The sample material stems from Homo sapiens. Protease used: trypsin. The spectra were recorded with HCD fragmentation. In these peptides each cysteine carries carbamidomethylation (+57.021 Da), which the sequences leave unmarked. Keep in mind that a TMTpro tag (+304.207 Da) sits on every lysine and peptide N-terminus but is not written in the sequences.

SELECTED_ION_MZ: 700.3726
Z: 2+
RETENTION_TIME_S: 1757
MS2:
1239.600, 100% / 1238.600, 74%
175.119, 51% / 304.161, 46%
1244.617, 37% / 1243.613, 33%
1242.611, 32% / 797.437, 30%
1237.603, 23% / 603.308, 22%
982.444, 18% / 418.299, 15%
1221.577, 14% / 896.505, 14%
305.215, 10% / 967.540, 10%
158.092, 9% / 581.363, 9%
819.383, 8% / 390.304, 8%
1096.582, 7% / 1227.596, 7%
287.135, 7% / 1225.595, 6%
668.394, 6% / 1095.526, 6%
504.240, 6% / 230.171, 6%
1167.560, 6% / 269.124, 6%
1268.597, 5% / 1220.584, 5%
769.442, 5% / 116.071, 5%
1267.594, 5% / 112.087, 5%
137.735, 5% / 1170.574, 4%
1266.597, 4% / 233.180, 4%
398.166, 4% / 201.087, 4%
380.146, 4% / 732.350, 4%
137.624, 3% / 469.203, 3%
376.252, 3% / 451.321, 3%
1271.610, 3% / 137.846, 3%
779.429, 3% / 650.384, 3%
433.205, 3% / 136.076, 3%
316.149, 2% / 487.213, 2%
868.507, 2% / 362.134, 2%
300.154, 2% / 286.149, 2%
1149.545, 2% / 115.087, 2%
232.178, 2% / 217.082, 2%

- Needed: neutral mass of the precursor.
  With 1.00728 as the proton mass, (m/z − 1.00728) × 2 = 1398.731 Da.

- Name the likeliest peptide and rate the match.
  LYSEVAEER, 0.99

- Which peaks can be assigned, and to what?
  Imm-R-NH3 = 112.087, Imm-Y = 136.076, y1-NH3 = 158.092, y1 = 175.119, y2-H2O = 286.149, y2-NH3 = 287.135, internal EVA = 300.154, y2 = 304.161, cleaved tag = 305.215, internal SEV = 316.149, internal YSE-H2O = 362.134, internal YSE = 380.146, a1 = 390.304, b1 = 418.299, y3 = 433.205, y4-NH3 = 487.213, y4 = 504.240, b2 = 581.363, y5 = 603.308, b3-H2O = 650.384, b3 = 668.394, y6 = 732.350, a4 = 769.442, b4-H2O = 779.429, b4 = 797.437, y7 = 819.383, a5 = 868.507, b5 = 896.505, b6 = 967.540, y8 = 982.444, b7 = 1096.582

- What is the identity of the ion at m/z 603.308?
  The peak at m/z 603.308 belongs to y5, i.e. the last 5 residues (VAEER), charge 1+.

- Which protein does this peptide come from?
  Centrosomal protein of 131 kDa (CEP131, Q9UPN4), residues 796 to 804.